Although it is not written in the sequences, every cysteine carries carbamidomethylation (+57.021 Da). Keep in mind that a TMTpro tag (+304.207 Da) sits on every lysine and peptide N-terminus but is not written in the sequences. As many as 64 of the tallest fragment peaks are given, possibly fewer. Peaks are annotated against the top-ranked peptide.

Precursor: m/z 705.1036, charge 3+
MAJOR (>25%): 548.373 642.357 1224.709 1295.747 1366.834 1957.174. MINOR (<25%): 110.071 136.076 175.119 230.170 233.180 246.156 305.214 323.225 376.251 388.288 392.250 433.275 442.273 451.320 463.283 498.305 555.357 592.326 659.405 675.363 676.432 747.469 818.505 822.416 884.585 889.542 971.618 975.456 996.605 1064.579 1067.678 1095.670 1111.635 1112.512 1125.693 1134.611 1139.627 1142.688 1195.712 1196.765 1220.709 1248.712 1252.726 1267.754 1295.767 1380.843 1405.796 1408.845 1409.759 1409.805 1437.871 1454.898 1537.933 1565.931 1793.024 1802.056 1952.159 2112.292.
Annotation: y1+ at 451.320; y2+ at 548.373; y3+ at 676.432; y4+ at 747.469; y5+ at 818.505; y6+ at 889.542; y9+ at 1142.688; b2+ at 884.585; b3+ at 971.618; b5+ at 1125.693; b8+ at 1366.834; b9+ at 1437.871; b10+ at 1565.931; y3-NH3+ at 659.405; a10+ at 1537.933; whole tag at 305.214
Best candidate: FKSPGVAAAQPK, probability 99%
Modified residues: only the fixed ones; Calculated mass: 2112.2877 Da; Source protein: Electrogenic aspartate/glutamate antiporter SLC25A12, mitochondrial (Slc25a12, F1LX07); Measured neutral mass: 2112.289 Da

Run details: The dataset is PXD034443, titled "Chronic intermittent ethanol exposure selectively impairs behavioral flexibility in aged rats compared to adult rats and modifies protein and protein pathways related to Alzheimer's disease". The analysed material came from Rattus norvegicus. Sample conditions: material: hippocampus; time: young adult (8 weeks old at start); tmt mix: ethanol gavage and water gavage rats; fraction: 23. Proteins were proteolysed with trypsin. Note that the instrument was Q Exactive HF.